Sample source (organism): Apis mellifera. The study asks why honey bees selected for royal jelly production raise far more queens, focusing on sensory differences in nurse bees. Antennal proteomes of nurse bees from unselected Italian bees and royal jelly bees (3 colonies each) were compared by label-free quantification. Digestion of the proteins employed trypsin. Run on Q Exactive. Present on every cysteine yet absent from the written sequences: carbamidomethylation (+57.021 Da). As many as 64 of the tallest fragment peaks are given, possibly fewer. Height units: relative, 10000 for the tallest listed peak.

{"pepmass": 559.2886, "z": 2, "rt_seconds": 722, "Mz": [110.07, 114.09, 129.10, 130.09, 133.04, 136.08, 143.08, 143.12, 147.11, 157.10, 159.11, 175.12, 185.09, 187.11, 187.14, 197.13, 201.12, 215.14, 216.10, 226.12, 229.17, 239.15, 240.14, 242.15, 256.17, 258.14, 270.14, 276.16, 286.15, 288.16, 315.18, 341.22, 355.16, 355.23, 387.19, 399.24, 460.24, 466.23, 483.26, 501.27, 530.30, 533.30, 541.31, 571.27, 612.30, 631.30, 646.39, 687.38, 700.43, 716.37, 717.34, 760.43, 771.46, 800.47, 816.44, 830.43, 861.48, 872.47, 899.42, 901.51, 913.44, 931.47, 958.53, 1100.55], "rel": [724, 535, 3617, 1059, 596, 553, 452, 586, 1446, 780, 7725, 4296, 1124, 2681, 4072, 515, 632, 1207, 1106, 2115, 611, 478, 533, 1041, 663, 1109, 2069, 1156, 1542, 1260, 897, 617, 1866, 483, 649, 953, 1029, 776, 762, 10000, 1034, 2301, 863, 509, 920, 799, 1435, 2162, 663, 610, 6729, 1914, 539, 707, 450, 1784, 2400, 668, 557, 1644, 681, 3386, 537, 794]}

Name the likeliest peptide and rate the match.
SVTISEPQEK, probability 0.99

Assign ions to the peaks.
[(129.10, "y1-H2O"), (130.09, "y1-NH3"), (147.11, "y1"), (159.11, "a2"), (187.11, "b2"), (187.14, "int TI-CO"), (197.13, "int TI-H2O"), (201.12, "int VT"), (215.14, "int TI"), (226.12, "int PQ"), (258.14, "y2-H2O"), (270.14, "b3-H2O"), (276.16, "y2"), (288.16, "b3"), (355.16, "int EPQ"), (387.19, "y3-NH3"), (483.26, "y4-H2O"), (501.27, "y4"), (612.30, "y5-H2O"), (717.34, "y6"), (830.43, "y7"), (931.47, "y8")]

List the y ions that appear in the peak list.
y1, y2, y4, y6, y7 and y8.

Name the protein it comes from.
Uncharacterized protein LOC410167 (LOC410167, A0A7M7R638), residues 194 to 203.

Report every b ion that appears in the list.
b2 and b3.

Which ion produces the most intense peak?
m/z 501.27 is due to y4, that is, the last 4 residues (PQEK), charge 1+.